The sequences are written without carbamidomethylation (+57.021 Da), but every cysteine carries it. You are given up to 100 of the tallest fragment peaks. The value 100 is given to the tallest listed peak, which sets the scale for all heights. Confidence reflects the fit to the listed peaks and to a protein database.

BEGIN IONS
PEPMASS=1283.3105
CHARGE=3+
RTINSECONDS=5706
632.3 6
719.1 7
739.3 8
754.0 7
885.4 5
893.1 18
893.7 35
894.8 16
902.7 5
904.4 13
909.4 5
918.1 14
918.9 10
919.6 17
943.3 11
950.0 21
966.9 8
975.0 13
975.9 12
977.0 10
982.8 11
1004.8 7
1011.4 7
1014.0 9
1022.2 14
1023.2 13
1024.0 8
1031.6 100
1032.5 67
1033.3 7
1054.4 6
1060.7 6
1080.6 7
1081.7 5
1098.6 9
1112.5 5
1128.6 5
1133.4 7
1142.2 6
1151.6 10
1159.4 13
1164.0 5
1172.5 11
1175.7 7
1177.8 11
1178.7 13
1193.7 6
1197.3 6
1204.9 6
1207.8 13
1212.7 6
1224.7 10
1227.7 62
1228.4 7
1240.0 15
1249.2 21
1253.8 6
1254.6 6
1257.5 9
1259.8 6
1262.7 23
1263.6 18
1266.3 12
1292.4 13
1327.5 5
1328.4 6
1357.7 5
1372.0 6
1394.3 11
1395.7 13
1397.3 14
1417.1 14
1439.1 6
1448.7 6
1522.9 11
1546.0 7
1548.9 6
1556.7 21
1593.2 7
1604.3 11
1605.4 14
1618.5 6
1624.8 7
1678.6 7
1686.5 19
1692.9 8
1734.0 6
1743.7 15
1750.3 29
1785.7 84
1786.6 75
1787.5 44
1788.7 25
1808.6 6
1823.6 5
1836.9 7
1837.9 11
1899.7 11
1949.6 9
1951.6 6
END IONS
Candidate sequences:
* HLEEPLSLQELDTSSGVLLPFFDPDTNIVYLCGK selected as M+1	low
* HLEEPLSLQELDTSSGVLLPFFDPDTN[Deamidated]IVYLCGK	very low
* HLEEPLSLQ[Deamidated]ELDTSSGVLLPFFDPDTNIVYLCGK	very low
Peak labels, taking the likeliest candidate:
- 1031.6: b19²⁺
- 1785.7: y15
- 1786.6: y15 M+1
- 893.7: y15²⁺
- 1262.7: y11-NH3
- 950.0: y16²⁺
- 1263.6: y11-NH3 M+1
- 919.6: b8
- 975.0: b18²⁺
- 1604.3: b29²⁺
- 739.3: y6

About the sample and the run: Proteins were cut into peptides with trypsin. Dissociation method: CID. Fragments were measured at unit resolution, so match them within 0.5 m/z.